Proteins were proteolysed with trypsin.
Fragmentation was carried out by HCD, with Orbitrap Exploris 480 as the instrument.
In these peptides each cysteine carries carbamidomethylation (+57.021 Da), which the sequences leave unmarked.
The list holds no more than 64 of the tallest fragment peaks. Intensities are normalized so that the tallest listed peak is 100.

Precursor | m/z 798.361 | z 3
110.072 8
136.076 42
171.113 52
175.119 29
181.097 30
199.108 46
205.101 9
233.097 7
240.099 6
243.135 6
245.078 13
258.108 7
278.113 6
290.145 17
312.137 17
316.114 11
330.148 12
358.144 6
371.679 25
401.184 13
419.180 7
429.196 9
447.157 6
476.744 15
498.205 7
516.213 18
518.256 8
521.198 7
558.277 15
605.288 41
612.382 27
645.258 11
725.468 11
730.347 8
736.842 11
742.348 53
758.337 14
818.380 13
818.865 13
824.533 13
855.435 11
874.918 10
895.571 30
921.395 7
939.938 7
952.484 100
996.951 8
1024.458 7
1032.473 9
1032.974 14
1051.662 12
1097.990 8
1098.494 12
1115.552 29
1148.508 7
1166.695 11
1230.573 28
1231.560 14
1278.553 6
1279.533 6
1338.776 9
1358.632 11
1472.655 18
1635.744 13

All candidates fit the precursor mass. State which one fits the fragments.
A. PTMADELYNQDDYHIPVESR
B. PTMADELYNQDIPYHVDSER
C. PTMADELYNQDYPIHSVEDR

Select C (PTMADELYNQDYPIHSVEDR).

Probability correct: 99%
What each peak is:
imm H 110.072
imm Y 136.076
a2 171.113
y1 175.119
b2-H2O 181.097
b2 199.108
internal-TM-CO 205.101
internal-TM 233.097
internal-EL 243.135
internal-DE 245.078
internal-YN 278.113
y2 290.145
b3-H2O 312.137
internal-ADE 316.114
b3 330.148
y6^2+ 371.679
b4 401.184
internal-ADEL 429.196
internal-MADE 447.157
y8^2+ 476.744
b5-H2O 498.205
b5 516.213
y4 518.256
internal-YNQD 521.198
y9^2+ 558.277
y5 605.288
b6 645.258
a7 730.347
y12^2+ 736.842
y6 742.348
b7 758.337
y13^2+ 818.380
y7 855.435
y14^2+ 874.918
b8 921.395
y8 952.484
y16^2+ 996.951
y17^2+ 1032.473
y17^2+ isotope 1032.974
y18^2+ 1097.990
y18^2+ isotope 1098.494
y9 1115.552
y19^2+ 1148.508
y10 1230.573
y11 1358.632
y13 1635.744